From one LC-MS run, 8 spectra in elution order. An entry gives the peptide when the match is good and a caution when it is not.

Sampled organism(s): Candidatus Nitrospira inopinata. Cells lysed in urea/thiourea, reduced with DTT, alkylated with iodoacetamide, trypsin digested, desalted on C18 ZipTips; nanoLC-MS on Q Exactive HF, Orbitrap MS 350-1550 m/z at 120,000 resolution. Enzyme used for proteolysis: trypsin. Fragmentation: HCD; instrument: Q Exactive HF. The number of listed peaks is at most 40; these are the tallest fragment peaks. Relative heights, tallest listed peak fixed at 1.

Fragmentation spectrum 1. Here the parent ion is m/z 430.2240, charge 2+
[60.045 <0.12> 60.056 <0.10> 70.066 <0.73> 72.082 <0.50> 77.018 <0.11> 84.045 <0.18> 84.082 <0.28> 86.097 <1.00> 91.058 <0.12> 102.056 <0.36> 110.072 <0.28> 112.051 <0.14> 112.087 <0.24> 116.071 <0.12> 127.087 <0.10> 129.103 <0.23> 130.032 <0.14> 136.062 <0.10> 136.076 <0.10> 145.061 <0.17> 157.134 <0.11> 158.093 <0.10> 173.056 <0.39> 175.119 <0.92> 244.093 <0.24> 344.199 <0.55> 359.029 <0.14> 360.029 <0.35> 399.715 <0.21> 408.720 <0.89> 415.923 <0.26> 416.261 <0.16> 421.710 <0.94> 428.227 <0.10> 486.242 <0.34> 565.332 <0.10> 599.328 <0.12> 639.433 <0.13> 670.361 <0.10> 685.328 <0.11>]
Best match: [Carbamyl]-EALGRDR
Conf.: 90%
Close rivals: none
Error: +3.1 ppm
Marked peaks:
[60.045 <0.12>[unassigned] 60.056 <0.10>[unassigned] 70.066 <0.73>[unassigned] 72.082 <0.50>[unassigned] 77.018 <0.11>[unassigned] 84.045 <0.18>[imm(E-H2O)] 84.082 <0.28>[unassigned] 86.097 <1.00>[imm(L/I)] 91.058 <0.12>[unassigned] 102.056 <0.36>[imm(E)] 110.072 <0.28>[unassigned] 112.051 <0.14>[unassigned] 112.087 <0.24>[imm(R-NH3)] 116.071 <0.12>[unassigned] 127.087 <0.10>[unassigned] 129.103 <0.23>[unassigned] 130.032 <0.14>[unassigned] 136.062 <0.10>[unassigned] 136.076 <0.10>[unassigned] 145.061 <0.17>[a(1)] 157.134 <0.11>[unassigned] 158.093 <0.10>[y(1)-NH3] 173.056 <0.39>[b(1)] 175.119 <0.92>[y(1)] 244.093 <0.24>[b(2)] 344.199 <0.55>[y(6)²⁺] 359.029 <0.14>[unassigned] 360.029 <0.35>[unassigned] 399.715 <0.21>[unassigned] 408.720 <0.89>[unassigned] 415.923 <0.26>[unassigned] 416.261 <0.16>[unassigned] 421.710 <0.94>[precursor-NH3²⁺] 428.227 <0.10>[unassigned] 486.242 <0.34>[y(4)-NH3] 565.332 <0.10>[unassigned] 599.328 <0.12>[y(5)-NH3] 639.433 <0.13>[unassigned] 670.361 <0.10>[y(6)-NH3] 685.328 <0.11>[b(6)]]

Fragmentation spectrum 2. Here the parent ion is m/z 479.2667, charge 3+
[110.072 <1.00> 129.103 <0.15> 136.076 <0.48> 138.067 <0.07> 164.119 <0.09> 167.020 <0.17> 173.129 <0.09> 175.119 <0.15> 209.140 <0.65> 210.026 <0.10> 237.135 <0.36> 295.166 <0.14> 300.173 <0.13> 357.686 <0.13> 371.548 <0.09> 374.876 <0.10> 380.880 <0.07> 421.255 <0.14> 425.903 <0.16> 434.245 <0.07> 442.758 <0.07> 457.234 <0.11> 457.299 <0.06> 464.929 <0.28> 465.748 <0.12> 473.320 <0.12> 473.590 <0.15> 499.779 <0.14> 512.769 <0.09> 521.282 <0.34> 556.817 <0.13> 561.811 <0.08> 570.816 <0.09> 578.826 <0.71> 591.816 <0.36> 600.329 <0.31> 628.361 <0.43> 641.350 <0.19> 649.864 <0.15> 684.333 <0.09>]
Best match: none found

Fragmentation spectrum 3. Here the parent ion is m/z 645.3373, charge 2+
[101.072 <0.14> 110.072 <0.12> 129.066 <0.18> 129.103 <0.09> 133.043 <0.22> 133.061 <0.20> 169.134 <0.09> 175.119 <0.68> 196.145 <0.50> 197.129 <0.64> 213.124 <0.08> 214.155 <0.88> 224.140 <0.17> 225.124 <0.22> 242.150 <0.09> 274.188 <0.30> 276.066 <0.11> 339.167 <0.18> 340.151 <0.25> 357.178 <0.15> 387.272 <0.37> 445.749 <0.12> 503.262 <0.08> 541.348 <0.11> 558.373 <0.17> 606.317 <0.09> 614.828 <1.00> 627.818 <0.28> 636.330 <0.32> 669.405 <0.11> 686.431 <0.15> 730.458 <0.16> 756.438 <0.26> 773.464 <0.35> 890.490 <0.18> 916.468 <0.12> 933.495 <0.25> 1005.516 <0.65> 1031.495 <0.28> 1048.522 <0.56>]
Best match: QIDC[Carbamidomethyl]SQK[Carbamyl]LVR
Conf.: 90%
Close rivals: none
Error: +3.3 ppm
Marked peaks:
[101.072 <0.14>[a(1)] 110.072 <0.12>[unassigned] 129.066 <0.18>[unassigned] 129.103 <0.09>[unassigned] 133.043 <0.22>[imm(C(cam))] 133.061 <0.20>[unassigned] 169.134 <0.09>[unassigned] 175.119 <0.68>[y(1)] 196.145 <0.50>[unassigned] 197.129 <0.64>[unassigned] 213.124 <0.08>[unassigned] 214.155 <0.88>[a(2)] 224.140 <0.17>[b(2)-H2O] 225.124 <0.22>[b(2)-NH3] 242.150 <0.09>[b(2)] 274.188 <0.30>[y(2)] 276.066 <0.11>[internal DC[Carbamidomethyl]] 339.167 <0.18>[b(3)-H2O] 340.151 <0.25>[b(3)-NH3] 357.178 <0.15>[b(3)] 387.272 <0.37>[y(3)] 445.749 <0.12>[unassigned] 503.262 <0.08>[unassigned] 541.348 <0.11>[y(4)-NH3] 558.373 <0.17>[y(4)] 606.317 <0.09>[unassigned] 614.828 <1.00>[unassigned] 627.818 <0.28>[unassigned] 636.330 <0.32>[precursor-H2O²⁺] 669.405 <0.11>[y(5)-NH3] 686.431 <0.15>[y(5)] 730.458 <0.16>[unassigned] 756.438 <0.26>[y(6)-NH3] 773.464 <0.35>[y(6)] 890.490 <0.18>[unassigned] 916.468 <0.12>[y(7)-NH3] 933.495 <0.25>[y(7)] 1005.516 <0.65>[unassigned] 1031.495 <0.28>[y(8)-NH3] 1048.522 <0.56>[y(8)]]

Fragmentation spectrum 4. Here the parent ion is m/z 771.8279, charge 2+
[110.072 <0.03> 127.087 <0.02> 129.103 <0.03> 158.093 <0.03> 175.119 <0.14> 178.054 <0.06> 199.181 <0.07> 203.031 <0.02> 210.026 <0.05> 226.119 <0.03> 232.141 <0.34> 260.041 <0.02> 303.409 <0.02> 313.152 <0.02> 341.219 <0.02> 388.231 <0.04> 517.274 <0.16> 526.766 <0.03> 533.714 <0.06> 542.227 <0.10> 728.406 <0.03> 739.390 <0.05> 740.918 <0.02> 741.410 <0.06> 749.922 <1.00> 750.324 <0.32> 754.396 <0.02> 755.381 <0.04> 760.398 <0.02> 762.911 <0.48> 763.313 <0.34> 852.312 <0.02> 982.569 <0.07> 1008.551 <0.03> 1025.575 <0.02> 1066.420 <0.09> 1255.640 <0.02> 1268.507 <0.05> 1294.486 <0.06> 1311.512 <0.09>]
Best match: [Carbamyl]-SLSEPC[Carbamidomethyl]RYC[Carbamidomethyl]DGR
Conf.: 40%
Close rivals: other [60%]
Marked peaks:
[110.072 <0.03>[unassigned] 127.087 <0.02>[unassigned] 129.103 <0.03>[unassigned] 158.093 <0.03>[y(1)-NH3] 175.119 <0.14>[y(1)] 178.054 <0.06>[unassigned] 199.181 <0.07>[unassigned] 203.031 <0.02>[unassigned] 210.026 <0.05>[unassigned] 226.119 <0.03>[b(2)-H2O] 232.141 <0.34>[y(2)] 260.041 <0.02>[unassigned] 303.409 <0.02>[unassigned] 313.152 <0.02>[b(3)-H2O] 341.219 <0.02>[unassigned] 388.231 <0.04>[unassigned] 517.274 <0.16>[unassigned] 526.766 <0.03>[unassigned] 533.714 <0.06>[y(8)-NH3²⁺] 542.227 <0.10>[y(8)²⁺] 728.406 <0.03>[unassigned] 739.390 <0.05>[unassigned] 740.918 <0.02>[unassigned] 741.410 <0.06>[unassigned] 749.922 <1.00>[unassigned] 750.324 <0.32>[unassigned] 754.396 <0.02>[unassigned] 755.381 <0.04>[unassigned] 760.398 <0.02>[unassigned] 762.911 <0.48>[unassigned] 763.313 <0.34>[precursor-NH3²⁺] 852.312 <0.02>[internal PC[Carbamidomethyl]RYC[Carbamidomethyl]D] 982.569 <0.07>[unassigned] 1008.551 <0.03>[unassigned] 1025.575 <0.02>[unassigned] 1066.420 <0.09>[y(8)-NH3] 1255.640 <0.02>[unassigned] 1268.507 <0.05>[unassigned] 1294.486 <0.06>[b(10)-NH3] 1311.512 <0.09>[b(10)]]

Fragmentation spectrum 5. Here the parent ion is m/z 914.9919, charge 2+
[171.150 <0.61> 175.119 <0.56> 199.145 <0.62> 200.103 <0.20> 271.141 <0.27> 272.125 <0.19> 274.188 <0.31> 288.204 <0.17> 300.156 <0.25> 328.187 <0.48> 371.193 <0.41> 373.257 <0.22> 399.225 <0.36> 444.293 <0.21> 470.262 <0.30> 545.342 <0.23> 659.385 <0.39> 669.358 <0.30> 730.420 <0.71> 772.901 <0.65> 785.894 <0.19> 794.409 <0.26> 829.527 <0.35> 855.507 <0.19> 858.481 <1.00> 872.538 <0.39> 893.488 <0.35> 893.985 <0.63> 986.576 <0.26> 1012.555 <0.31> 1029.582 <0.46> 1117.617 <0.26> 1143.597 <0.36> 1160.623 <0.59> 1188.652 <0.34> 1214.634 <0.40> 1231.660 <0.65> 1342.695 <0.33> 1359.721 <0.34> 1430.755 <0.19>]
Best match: VVEAAQAMK[Carbamyl]QANTAVVR
Conf.: 90%
Close rivals: none
Error: +3.7 ppm
Marked peaks:
[171.150 <0.61>[a(2)] 175.119 <0.56>[y(1)] 199.145 <0.62>[b(2)] 200.103 <0.20>[internal AQ] 271.141 <0.27>[internal AAQ] 272.125 <0.19>[internal EAA] 274.188 <0.31>[y(2)] 288.204 <0.17>[unassigned] 300.156 <0.25>[internal VEA] 328.187 <0.48>[b(3)] 371.193 <0.41>[internal VEAA] 373.257 <0.22>[y(3)] 399.225 <0.36>[b(4)] 444.293 <0.21>[y(4)] 470.262 <0.30>[b(5)] 545.342 <0.23>[y(5)] 659.385 <0.39>[y(6)] 669.358 <0.30>[b(7)] 730.420 <0.71>[y(7)] 772.901 <0.65>[unassigned] 785.894 <0.19>[unassigned] 794.409 <0.26>[unassigned] 829.527 <0.35>[unassigned] 855.507 <0.19>[unassigned] 858.481 <1.00>[y(8)] 872.538 <0.39>[unassigned] 893.488 <0.35>[unassigned] 893.985 <0.63>[unassigned] 986.576 <0.26>[unassigned] 1012.555 <0.31>[y(9)-NH3] 1029.582 <0.46>[y(9)] 1117.617 <0.26>[unassigned] 1143.597 <0.36>[y(10)-NH3] 1160.623 <0.59>[y(10)] 1188.652 <0.34>[unassigned] 1214.634 <0.40>[y(11)-NH3] 1231.660 <0.65>[y(11)] 1342.695 <0.33>[y(12)-NH3] 1359.721 <0.34>[y(12)] 1430.755 <0.19>[y(13)]]

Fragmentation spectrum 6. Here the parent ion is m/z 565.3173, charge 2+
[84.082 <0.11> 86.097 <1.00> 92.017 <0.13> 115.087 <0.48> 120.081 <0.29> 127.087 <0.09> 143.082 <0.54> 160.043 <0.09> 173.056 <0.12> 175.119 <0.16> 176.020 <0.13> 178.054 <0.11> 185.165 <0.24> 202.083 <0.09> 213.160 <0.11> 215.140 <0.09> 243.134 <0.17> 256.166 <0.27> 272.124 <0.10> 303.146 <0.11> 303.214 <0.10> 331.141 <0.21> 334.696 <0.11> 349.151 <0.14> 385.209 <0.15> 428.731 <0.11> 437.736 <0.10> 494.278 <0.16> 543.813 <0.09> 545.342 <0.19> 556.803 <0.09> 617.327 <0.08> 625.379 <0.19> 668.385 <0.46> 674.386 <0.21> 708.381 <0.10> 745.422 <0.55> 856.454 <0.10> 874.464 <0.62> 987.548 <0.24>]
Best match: [Carbamyl]-VIEAELERK
Conf.: 85%
Close rivals: other [15%]
Error: +5.4 ppm
Marked peaks:
[84.082 <0.11>[imm(K-NH3)] 86.097 <1.00>[imm(L/I)] 92.017 <0.13>[unassigned] 115.087 <0.48>[a(1)] 120.081 <0.29>[unassigned] 127.087 <0.09>[unassigned] 143.082 <0.54>[b(1)] 160.043 <0.09>[unassigned] 173.056 <0.12>[unassigned] 175.119 <0.16>[unassigned] 176.020 <0.13>[unassigned] 178.054 <0.11>[unassigned] 185.165 <0.24>[unassigned] 202.083 <0.09>[unassigned] 213.160 <0.11>[unassigned] 215.140 <0.09>[internal IE-CO] 243.134 <0.17>[internal IE] 256.166 <0.27>[b(2)] 272.124 <0.10>[unassigned] 303.146 <0.11>[unassigned] 303.214 <0.10>[y(2)] 331.141 <0.21>[unassigned] 334.696 <0.11>[unassigned] 349.151 <0.14>[unassigned] 385.209 <0.15>[b(3)] 428.731 <0.11>[y(7)-H2O²⁺] 437.736 <0.10>[y(7)²⁺] 494.278 <0.16>[y(8)²⁺] 543.813 <0.09>[unassigned] 545.342 <0.19>[y(4)] 556.803 <0.09>[precursor-NH3²⁺] 617.327 <0.08>[unassigned] 625.379 <0.19>[unassigned] 668.385 <0.46>[unassigned] 674.386 <0.21>[y(5)] 708.381 <0.10>[unassigned] 745.422 <0.55>[y(6)] 856.454 <0.10>[y(7)-H2O] 874.464 <0.62>[y(7)] 987.548 <0.24>[y(8)]]

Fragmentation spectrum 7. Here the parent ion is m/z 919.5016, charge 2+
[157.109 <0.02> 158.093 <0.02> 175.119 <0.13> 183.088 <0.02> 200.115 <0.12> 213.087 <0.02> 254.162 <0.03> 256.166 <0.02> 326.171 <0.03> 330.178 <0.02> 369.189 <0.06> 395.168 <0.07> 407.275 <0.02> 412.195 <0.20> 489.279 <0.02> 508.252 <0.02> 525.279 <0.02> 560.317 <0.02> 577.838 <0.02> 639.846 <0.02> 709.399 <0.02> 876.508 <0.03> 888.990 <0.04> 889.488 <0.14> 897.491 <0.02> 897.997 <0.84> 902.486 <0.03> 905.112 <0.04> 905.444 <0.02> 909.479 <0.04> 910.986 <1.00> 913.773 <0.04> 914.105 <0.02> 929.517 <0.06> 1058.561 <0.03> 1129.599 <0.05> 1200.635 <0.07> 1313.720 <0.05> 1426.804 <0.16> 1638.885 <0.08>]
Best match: [Carbamyl]-RPDLLAAEQQLAAATAR
Conf.: 90%
Close rivals: none
Error: +4.4 ppm
Marked peaks:
[157.109 <0.02>[y(1)-H2O] 158.093 <0.02>[y(1)-NH3] 175.119 <0.13>[y(1)] 183.088 <0.02>[unassigned] 200.115 <0.12>[b(1)] 213.087 <0.02>[internal PD] 254.162 <0.03>[unassigned] 256.166 <0.02>[internal LAA] 326.171 <0.03>[internal PDL] 330.178 <0.02>[y(3)-NH3] 369.189 <0.06>[unassigned] 395.168 <0.07>[b(3)-NH3] 407.275 <0.02>[unassigned] 412.195 <0.20>[b(3)] 489.279 <0.02>[y(5)] 508.252 <0.02>[b(4)-NH3] 525.279 <0.02>[b(4)] 560.317 <0.02>[y(6)] 577.838 <0.02>[unassigned] 639.846 <0.02>[b(11)²⁺] 709.399 <0.02>[b(6)] 876.508 <0.03>[unassigned] 888.990 <0.04>[unassigned] 889.488 <0.14>[unassigned] 897.491 <0.02>[unassigned] 897.997 <0.84>[unassigned] 902.486 <0.03>[unassigned] 905.112 <0.04>[unassigned] 905.444 <0.02>[unassigned] 909.479 <0.04>[b(8)] 910.986 <1.00>[precursor-NH3²⁺] 913.773 <0.04>[unassigned] 914.105 <0.02>[unassigned] 929.517 <0.06>[y(9)] 1058.561 <0.03>[y(10)] 1129.599 <0.05>[y(11)] 1200.635 <0.07>[y(12)] 1313.720 <0.05>[y(13)] 1426.804 <0.16>[y(14)] 1638.885 <0.08>[y(16)]]

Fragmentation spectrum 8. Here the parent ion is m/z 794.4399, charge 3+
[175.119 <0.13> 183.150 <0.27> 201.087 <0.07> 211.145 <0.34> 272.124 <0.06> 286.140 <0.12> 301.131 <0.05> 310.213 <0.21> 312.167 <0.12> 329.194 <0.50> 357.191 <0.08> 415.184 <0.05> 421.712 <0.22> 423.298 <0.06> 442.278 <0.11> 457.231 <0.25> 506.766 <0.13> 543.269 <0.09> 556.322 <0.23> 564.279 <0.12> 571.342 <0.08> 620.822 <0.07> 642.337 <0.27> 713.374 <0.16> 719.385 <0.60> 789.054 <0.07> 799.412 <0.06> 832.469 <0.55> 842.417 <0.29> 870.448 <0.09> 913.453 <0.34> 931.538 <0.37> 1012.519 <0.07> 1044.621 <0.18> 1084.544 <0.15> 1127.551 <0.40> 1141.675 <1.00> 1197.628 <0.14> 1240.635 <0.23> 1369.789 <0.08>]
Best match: HYK[Carbamyl]AVAEAVDLPLVLYNIPGR
Conf.: 90%
Close rivals: none
Error: +3.2 ppm
Marked peaks:
[175.119 <0.13>[y(1)] 183.150 <0.27>[internal LP-CO] 201.087 <0.07>[internal AE] 211.145 <0.34>[internal LP] 272.124 <0.06>[internal AEA] 286.140 <0.12>[internal AVD] 301.131 <0.05>[b(2)] 310.213 <0.21>[internal PLV] 312.167 <0.12>[y(3)-NH3] 329.194 <0.50>[y(3)] 357.191 <0.08>[b(6)²⁺] 415.184 <0.05>[internal EAVD] 421.712 <0.22>[b(7)²⁺] 423.298 <0.06>[internal LPLV] 442.278 <0.11>[y(4)] 457.231 <0.25>[b(8)²⁺] 506.766 <0.13>[b(9)²⁺] 543.269 <0.09>[b(4)] 556.322 <0.23>[y(5)] 564.279 <0.12>[b(10)²⁺] 571.342 <0.08>[y(10)²⁺] 620.822 <0.07>[b(11)²⁺] 642.337 <0.27>[b(5)] 713.374 <0.16>[b(6)] 719.385 <0.60>[y(6)] 789.054 <0.07>[unassigned] 799.412 <0.06>[unassigned] 832.469 <0.55>[y(7)] 842.417 <0.29>[b(7)] 870.448 <0.09>[unassigned] 913.453 <0.34>[b(8)] 931.538 <0.37>[y(8)] 1012.519 <0.07>[b(9)] 1044.621 <0.18>[y(9)] 1084.544 <0.15>[unassigned] 1127.551 <0.40>[b(10)] 1141.675 <1.00>[y(10)] 1197.628 <0.14>[unassigned] 1240.635 <0.23>[b(11)] 1369.789 <0.08>[y(12)]]